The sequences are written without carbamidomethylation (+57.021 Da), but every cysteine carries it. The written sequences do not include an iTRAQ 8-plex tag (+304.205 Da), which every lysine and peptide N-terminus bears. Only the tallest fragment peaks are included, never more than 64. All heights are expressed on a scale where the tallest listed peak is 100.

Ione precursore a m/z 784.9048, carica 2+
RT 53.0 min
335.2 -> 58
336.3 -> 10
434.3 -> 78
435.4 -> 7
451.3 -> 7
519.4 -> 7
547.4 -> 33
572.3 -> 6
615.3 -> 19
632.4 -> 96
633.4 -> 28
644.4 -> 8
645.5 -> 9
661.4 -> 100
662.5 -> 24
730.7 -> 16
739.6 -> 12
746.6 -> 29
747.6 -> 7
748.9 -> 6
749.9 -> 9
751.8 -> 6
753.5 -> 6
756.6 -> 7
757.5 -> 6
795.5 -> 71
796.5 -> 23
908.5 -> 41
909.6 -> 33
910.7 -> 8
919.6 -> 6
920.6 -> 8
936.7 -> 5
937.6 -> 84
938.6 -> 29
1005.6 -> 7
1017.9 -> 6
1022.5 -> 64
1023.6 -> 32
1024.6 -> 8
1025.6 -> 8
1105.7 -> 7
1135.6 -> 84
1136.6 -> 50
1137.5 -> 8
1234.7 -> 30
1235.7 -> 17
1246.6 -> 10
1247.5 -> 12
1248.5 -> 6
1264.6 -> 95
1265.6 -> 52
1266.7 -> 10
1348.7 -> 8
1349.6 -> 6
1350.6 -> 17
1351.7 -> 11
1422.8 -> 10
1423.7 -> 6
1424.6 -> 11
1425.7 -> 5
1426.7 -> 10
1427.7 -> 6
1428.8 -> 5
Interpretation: ELNIYPAECR [0.99]
Elemental formula: C61[13C]7H109N18[15N]O21S | Precursor mass error: -1.3 ppm | Share of listed intensity explained: 68% | From protein: DNA-directed RNA polymerase I subunit RPA2 (Polr1b, O54888) | Protein positions: 95-104
What each peak is: b3+ = 661.4, y5+ = 632.4, b5+ = 937.6, y9+ = 1135.6, b1+ = 434.3, y6+ = 795.5, y8+ = 1022.5, y2+ = 335.2, y9+ 13C = 1136.6, y7+ = 908.5, b2+ = 547.4, y8+ 13C = 1023.6, b8+ = 1234.7, a4+ = 746.6, b5+ 13C = 938.6, b3+ 13C = 662.5, y6+ 13C = 796.5, y5-NH3+ = 615.3, b8+ 13C = 1235.7, b5-NH3+ = 920.6, b3-NH3+ = 644.4, b7+ = 1105.7, b4-H2O+ = 756.6, y8-NH3+ = 1005.6, a2+ = 519.4, b1+ 13C = 435.4, b5-H2O+ = 919.6

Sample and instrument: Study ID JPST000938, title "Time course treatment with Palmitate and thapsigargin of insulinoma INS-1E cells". Species: Rattus rattus. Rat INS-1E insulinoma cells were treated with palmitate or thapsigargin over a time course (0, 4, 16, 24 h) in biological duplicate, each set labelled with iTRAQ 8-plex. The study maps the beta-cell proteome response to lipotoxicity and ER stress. Recorded for this sample: material: INS-1E insulinoma cells; strain: INS-1E. Enzyme: trypsin. Fragmentation by CID; spectra measured on LTQ Orbitrap Velos. Fragments were measured at unit resolution, so match them within 0.5 m/z.